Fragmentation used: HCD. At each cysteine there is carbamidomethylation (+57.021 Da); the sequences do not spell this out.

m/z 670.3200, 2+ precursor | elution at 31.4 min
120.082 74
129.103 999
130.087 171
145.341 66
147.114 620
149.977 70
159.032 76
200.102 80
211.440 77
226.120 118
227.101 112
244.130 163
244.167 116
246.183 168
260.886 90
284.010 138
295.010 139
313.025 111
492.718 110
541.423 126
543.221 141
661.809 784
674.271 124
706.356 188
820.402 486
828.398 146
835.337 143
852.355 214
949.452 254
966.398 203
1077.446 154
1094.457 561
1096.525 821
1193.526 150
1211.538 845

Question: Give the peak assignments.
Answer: 120.082 immonium F | 129.103 y1-H2O | 130.087 y1-NH3 | 147.114 y1 | 226.120 b2-H2O | 227.101 b2-NH3 | 244.130 b2 | 246.183 y2 | 661.809 precursor-NH3 2+ | 706.356 y6 | 820.402 y7 | 835.337 b7-NH3 | 852.355 b7 | 949.452 y8 | 966.398 b8 | 1077.446 b9-NH3 | 1094.457 b9 | 1096.525 y9 | 1193.526 b10 | 1211.538 y10

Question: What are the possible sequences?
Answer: KDFENSMNQVK 90%

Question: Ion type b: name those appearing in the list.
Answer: b2, b7, b8, b9 and b10.